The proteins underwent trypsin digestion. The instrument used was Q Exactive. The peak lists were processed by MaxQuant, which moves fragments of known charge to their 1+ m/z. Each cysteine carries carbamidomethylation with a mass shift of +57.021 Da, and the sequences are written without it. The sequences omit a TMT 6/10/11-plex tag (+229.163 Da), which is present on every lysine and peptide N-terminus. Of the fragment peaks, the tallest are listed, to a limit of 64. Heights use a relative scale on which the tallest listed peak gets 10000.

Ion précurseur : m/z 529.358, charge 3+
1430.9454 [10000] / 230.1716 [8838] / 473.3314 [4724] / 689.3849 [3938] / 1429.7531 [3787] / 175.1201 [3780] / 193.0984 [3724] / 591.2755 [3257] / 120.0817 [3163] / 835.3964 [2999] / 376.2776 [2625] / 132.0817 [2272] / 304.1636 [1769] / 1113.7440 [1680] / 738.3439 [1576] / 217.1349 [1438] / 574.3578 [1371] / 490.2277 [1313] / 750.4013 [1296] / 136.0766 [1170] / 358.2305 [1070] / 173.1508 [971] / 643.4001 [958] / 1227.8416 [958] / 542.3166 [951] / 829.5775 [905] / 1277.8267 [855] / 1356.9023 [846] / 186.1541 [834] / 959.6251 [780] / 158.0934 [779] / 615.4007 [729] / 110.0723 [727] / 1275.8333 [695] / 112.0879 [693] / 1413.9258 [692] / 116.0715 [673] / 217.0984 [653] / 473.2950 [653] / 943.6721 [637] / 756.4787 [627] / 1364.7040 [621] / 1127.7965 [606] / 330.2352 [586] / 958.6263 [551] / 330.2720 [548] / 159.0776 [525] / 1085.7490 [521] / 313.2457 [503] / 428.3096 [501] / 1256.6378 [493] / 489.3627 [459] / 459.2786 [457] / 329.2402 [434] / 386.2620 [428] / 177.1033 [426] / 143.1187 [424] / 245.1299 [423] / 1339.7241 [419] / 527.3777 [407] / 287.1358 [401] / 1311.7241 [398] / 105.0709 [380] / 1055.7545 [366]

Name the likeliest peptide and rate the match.
1. QTALLKPK: firm

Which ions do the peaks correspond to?
230.1716: cleaved tag; 473.3314: y2; 376.2776: y1; 1113.7440: b6; 358.2305: b1; 643.4001: b4; 615.4007: a4; 943.6721: y4; 756.4787: b5; 1127.7965: y6; 330.2352: a1; 1085.7490: a6; 459.2786: b2

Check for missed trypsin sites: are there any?
Missed cleavages: none.

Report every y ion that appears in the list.
y1, y2, y4 and y6.

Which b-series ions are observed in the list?
b1, b2, b4, b5 and b6.